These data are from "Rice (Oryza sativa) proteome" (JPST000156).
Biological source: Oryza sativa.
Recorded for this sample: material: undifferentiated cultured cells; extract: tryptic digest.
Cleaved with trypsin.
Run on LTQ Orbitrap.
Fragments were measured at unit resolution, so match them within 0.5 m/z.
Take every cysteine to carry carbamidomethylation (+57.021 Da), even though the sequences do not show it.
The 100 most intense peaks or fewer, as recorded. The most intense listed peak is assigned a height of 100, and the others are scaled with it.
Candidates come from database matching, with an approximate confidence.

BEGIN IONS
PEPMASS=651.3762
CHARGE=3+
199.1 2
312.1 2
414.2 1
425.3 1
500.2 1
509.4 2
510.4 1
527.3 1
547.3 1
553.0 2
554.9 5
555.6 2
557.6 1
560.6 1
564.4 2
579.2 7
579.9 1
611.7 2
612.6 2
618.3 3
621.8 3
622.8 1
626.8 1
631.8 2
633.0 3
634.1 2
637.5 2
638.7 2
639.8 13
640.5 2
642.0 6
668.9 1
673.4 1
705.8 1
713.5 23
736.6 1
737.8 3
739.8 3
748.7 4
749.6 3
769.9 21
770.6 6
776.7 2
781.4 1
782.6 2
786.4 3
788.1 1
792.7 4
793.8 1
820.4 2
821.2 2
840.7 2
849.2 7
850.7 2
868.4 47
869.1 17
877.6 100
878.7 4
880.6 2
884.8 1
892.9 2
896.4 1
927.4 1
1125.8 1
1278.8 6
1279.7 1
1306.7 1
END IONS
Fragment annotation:
199.1: b2
312.1: y2
509.4: b6-H2O
510.4: b6-H2O M+1
639.8: y12++
713.5: y13++
769.9: y14++
820.4: y15++
849.2: y16++
868.4: y17-H2O++
877.6: y17++
880.6: y8
1278.8: y12
1279.7: y12 M+1
Sequence: VVGGTLFPGLMVTAALLHR
P(correct): 0.99
PTMs: none; Chemical formula: C90H150N24O22S; Precursor error: -0.5 ppm; Bond coverage: 8 of 18; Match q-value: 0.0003; Protein's organism: Oryza sativa; Neutral mass: 1951.107 Da; Order not fixed by the main ion series: P8-M11, V12-L17, H18-R19